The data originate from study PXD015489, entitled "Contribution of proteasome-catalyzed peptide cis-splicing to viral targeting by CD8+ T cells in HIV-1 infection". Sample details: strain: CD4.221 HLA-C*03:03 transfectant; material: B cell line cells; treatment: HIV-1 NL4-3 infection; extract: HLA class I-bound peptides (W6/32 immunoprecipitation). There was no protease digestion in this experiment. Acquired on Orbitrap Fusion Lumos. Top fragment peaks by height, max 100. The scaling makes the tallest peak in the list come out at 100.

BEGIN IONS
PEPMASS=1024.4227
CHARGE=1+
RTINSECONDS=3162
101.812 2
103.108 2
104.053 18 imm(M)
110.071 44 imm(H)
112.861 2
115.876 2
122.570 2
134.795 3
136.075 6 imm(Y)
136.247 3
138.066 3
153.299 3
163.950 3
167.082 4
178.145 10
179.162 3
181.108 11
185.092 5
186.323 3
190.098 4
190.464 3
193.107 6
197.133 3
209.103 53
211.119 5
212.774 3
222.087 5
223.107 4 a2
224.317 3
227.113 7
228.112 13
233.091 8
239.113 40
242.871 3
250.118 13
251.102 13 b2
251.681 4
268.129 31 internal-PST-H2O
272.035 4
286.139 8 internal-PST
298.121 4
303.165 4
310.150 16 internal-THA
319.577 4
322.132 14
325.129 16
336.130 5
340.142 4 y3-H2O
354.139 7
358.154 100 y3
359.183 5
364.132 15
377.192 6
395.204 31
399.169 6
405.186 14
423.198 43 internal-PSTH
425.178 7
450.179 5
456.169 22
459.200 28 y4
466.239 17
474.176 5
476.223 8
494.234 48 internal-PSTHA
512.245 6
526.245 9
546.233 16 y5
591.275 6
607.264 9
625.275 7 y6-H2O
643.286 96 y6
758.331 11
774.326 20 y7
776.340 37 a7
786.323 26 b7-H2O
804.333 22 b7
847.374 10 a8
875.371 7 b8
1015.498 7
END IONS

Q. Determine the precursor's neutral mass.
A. Result 1023.415 Da; calc: (m/z − 1.00728) × 1.

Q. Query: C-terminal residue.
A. Methionine (M).

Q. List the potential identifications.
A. YSMPSTHAM (99%)

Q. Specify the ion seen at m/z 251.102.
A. m/z 251.102 represents b2, namely the first 2 residues (YS), charge 1+.

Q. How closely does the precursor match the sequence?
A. m/z calculated: 1024.4227. Resulting error: 0.0 ppm.

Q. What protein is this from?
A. Sphingosine-1-phosphate phosphatase 1 (SGPP1, Q9BX95), residues 202 to 210.